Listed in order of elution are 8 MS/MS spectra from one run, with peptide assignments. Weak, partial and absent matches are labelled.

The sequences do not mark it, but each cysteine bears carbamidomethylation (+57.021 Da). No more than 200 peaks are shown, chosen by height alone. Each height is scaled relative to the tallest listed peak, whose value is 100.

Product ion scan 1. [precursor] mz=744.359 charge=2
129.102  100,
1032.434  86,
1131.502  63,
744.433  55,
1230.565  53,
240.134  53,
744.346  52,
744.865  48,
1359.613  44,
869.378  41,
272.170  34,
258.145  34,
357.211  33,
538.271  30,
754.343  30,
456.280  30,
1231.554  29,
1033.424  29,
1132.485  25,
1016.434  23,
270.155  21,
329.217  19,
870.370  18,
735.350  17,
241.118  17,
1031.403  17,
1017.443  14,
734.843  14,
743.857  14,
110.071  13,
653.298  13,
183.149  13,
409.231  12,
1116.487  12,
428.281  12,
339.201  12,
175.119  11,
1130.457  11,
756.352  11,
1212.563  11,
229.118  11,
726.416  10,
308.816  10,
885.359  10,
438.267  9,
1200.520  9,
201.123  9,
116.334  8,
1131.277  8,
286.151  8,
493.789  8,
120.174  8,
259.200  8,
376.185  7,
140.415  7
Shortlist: none found

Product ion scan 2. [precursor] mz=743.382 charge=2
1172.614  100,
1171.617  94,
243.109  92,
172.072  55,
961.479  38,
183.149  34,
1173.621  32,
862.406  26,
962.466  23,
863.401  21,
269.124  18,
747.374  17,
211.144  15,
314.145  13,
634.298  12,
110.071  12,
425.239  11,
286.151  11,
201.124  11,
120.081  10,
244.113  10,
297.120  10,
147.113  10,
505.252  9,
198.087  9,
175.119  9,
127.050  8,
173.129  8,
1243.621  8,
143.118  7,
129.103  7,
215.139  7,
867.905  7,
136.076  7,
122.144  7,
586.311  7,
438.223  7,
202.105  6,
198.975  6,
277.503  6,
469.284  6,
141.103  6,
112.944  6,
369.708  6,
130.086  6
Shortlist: {"GNAAPIVDIEAVCR as its M+1 isotope": "secure, 99%"}
Calculated monoisotopic mass: 1483.7453 Da
Matched intensity: 72%
Stretches of unproven order: G1-N2, P5-I6, A11-C13
Explained peaks:
- b2+, 172.072
- y1+, 175.119
- int PI-CO, 183.149
- int PI, 211.144
- b3+, 243.109
- b3+ M+1, 244.113
- a4+, 286.151
- b4-NH3+, 297.120
- b4+, 314.145
- int PIVD, 425.239
- y4+, 505.252
- y10++, 586.311
- y5+, 634.298
- y6+, 747.374
- y7+, 862.406
- y8+, 961.479
- y10+, 1171.617
- y10+ M+1, 1172.614
- y10+ M+2, 1173.621

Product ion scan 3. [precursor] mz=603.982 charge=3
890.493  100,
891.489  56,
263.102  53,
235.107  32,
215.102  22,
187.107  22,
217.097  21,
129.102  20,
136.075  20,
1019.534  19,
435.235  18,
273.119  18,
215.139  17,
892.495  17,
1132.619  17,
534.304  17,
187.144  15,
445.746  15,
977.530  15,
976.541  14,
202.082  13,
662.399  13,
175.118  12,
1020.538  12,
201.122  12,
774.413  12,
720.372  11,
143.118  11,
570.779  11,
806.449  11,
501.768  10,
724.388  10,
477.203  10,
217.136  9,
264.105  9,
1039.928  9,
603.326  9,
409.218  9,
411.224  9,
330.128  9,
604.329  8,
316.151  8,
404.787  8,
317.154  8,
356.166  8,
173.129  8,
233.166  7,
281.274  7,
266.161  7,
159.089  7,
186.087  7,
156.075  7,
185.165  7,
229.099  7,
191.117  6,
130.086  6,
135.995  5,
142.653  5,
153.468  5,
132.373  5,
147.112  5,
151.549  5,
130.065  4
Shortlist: {"FDVDVTLEPMKVPYR as its M+1 isotope": "secure, 99%"}
Calculated monoisotopic mass: 1807.9179 Da
Matched intensity: 62%
Stretches of unproven order: F1-D2, V5-T6, P9-M10, P13-Y14
Explained peaks:
- immonium Y, 136.075
- int VT-CO, 173.129
- y1+, 175.118
- int DV-CO, 187.107
- int TL-CO, 187.144
- int VT, 201.122
- int DV, 215.102
- int TL, 215.139
- int PM, 229.099
- a2+, 235.107
- b2+, 263.102
- b2+ M+1, 264.105
- int DVT, 316.151
- int DVD, 330.128
- y3+, 435.235
- y7++, 445.746
- b4+, 477.203
- y4+, 534.304
- y5+, 662.399
- y12++, 724.388
- y7+, 890.493
- y7+ M+1, 891.489
- y7+ M+2, 892.495
- y8+, 1019.534
- y8+ M+1, 1020.538
- y9+, 1132.619

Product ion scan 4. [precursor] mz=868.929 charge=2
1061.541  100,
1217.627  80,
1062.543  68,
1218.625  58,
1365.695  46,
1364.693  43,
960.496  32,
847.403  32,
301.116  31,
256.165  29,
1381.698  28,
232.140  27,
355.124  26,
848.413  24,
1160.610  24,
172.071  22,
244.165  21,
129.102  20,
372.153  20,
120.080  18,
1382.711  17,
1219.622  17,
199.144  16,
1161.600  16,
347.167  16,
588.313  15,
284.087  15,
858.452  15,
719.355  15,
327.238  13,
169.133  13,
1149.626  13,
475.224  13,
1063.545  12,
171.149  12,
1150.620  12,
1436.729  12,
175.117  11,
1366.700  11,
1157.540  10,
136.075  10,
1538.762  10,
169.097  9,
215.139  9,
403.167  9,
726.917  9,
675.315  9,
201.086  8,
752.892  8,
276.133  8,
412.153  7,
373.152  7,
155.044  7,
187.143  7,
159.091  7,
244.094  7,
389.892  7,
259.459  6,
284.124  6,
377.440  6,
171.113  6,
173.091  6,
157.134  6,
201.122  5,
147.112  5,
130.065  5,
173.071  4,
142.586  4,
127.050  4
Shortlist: {"GNEAFGVTIQMLQDGR as its M+1 isotope": "secure, 99%"}
Calculated monoisotopic mass: 1734.8359 Da
Matched intensity: 69%
Stretches of unproven order: G1-N2
Explained peaks:
- immonium F, 120.080
- b2-NH3+, 155.044
- b2+, 172.071
- int EA-CO, 173.091
- y1+, 175.117
- int TI-CO, 187.143
- int EA, 201.086
- int VT, 201.122
- int TI, 215.139
- y2+, 232.140
- int NE, 244.094
- int AFG, 276.133
- b3-NH3+, 284.087
- b3+, 301.116
- y3+, 347.167
- b4-NH3+, 355.124
- b4+, 372.153
- y4+, 475.224
- y5+, 588.313
- b7+, 675.315
- y6+, 719.355
- y7+, 847.403
- y7+ M+1, 848.413
- y8+, 960.496
- y9+, 1061.541
- y9+ M+1, 1062.543
- y9+ M+2, 1063.545
- y10+, 1160.610
- y11+, 1217.627
- y11+ M+1, 1218.625
- y11+ M+2, 1219.622
- y12+, 1364.693
- y12+ M+1, 1365.695
- y12+ M+2, 1366.700

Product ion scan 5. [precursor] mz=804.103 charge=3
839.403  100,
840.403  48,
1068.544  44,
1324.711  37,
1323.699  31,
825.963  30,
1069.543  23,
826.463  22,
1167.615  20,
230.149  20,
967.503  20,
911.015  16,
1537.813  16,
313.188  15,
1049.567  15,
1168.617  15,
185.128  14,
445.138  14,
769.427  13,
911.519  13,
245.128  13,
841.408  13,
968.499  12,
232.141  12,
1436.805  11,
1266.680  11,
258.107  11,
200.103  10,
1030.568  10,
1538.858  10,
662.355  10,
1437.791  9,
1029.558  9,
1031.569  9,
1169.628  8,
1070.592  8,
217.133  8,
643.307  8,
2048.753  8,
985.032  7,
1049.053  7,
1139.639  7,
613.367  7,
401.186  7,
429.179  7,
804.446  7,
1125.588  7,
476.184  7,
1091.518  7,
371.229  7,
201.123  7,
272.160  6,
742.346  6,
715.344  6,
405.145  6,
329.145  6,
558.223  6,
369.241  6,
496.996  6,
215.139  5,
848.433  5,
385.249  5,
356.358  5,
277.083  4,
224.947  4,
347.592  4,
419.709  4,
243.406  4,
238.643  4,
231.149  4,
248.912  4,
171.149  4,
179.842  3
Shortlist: {"IAQEM(+15.99)GILTIGVVTKPFSFEGR as its M+1 isotope": "secure, 99%"}
Calculated monoisotopic mass: 2408.2774 Da
Matched intensity: 72%
Stretches of unproven order: I1-A2, E4-M5, G6-I7, T9-I10, F17-E20, G21-R22
Explained peaks:
- b2+, 185.128
- int AQ, 200.103
- int VT, 201.123
- int LT, 215.139
- int PF-CO, 217.133
- int TK, 230.149
- y2+, 232.141
- int PF, 245.128
- int QE, 258.107
- int TIG, 272.160
- int EM(+15.99), 277.083
- b3+, 313.188
- int AQE, 329.145
- int TIGV, 371.229
- int QEM(+15.99), 405.145
- y12++, 662.355
- y6+, 742.346
- y14++, 769.427
- y15++, 825.963
- y15++ M+1, 826.463
- y7+, 839.403
- y7+ M+1, 840.403
- y7+ M+2, 841.408
- y17++, 911.015
- y17++ M+1, 911.519
- y8+, 967.503
- y8+ M+1, 968.499
- y19++, 1049.053
- y9+, 1068.544
- y9+ M+1, 1069.543
- b11-H2O+, 1125.588
- y10+, 1167.615
- y10+ M+1, 1168.617
- y10+ M+2, 1169.628
- y11+, 1266.680
- y12+, 1323.699
- b13-NH3+, 1324.711

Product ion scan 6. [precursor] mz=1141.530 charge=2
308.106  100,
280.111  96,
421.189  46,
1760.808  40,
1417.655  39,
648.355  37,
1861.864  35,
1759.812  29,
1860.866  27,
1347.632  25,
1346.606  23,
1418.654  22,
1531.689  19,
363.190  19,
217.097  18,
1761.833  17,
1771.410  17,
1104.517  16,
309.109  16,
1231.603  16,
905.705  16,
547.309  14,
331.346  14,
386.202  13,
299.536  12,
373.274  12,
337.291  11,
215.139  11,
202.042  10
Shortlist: {"CFITN(+0.98)GGIADFYCITALTDK as its M+1 isotope": "probable, 90%"}
Calculated monoisotopic mass: 2280.0443 Da
Matched intensity: 74%
Stretches of unproven order: C1-F2, N5-I8, F11-I14, A16-L17, T18-K20
Explained peaks:
- int IT, 215.139
- a2+, 280.111
- b2+, 308.106
- b2+ M+1, 309.109
- y3+, 363.190
- b3+, 421.189
- y5+, 547.309
- y6+, 648.355
- y10+, 1231.603
- y11+, 1346.606
- y12+, 1417.655
- y12+ M+1, 1418.654
- y16+, 1759.812
- y16+ M+1, 1760.808
- y17+, 1860.866
- y17+ M+1, 1861.864

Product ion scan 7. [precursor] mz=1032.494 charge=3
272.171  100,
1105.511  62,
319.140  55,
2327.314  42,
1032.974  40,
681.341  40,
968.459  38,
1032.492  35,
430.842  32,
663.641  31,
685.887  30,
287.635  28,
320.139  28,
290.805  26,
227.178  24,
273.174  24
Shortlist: {"FGNIDAWLLWNLTCGQVHATDYSNAAR as its M+2 isotope": "uncertain, 55%", "none of these": "uncertain, 45%"}
Explained peaks:
- b3+, 319.140
- y6+, 681.341
- y9+, 968.459
- y10+, 1105.511

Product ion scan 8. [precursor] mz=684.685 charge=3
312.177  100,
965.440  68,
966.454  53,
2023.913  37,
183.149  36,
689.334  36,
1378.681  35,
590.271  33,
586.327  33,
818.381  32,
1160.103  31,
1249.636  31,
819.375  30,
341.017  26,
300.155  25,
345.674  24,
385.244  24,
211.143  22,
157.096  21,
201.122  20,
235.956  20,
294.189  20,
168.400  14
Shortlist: {"TTM(+15.99)PILEGILFEVYDHR as its M+2 isotope": "favoured, 80%", "TTMP(+15.99)ILEGILFEVYDHR as its M+2 isotope": "outside chance, 10%"}
Explained peaks, taking the likeliest candidate:
- int LEG, 300.155
- y2+, 312.177
- y4+, 590.271
- y5+, 689.334
- y6+, 818.381
- y7+, 965.440

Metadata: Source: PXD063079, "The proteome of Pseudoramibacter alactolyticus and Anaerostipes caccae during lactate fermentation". Organisms in this study: Anaerostipes caccae and Pseudoramibacter alactolyticus. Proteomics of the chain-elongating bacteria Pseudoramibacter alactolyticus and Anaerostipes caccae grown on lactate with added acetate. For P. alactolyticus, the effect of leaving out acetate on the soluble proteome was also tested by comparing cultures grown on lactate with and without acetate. Mid-exponential cell pellets lysed by bead beating in deoxycholate/B-PER, TCA precipitation, reduction/alkylation, trypsin digestion, C18 tip cleanup; label-free nanoLC-MS/MS on Q Exactive, C18, positive mode, Top10 DDA. The proteins underwent trypsin digestion. Peptides were fragmented with HCD and the spectra were recorded on Q Exactive.